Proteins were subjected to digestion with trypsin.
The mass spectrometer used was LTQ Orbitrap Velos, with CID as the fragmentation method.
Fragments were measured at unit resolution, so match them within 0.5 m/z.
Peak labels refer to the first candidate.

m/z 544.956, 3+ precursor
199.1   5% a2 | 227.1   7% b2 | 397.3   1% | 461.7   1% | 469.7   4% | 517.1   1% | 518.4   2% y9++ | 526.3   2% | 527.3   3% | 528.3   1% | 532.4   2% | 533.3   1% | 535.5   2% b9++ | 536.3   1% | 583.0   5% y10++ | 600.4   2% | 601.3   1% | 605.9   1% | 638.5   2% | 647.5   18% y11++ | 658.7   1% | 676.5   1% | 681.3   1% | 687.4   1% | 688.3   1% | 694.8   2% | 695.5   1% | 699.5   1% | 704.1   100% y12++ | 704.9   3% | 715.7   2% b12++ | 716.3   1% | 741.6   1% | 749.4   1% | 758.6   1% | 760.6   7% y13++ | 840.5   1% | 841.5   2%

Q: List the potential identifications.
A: LLIEELEDNMKTGK, 99%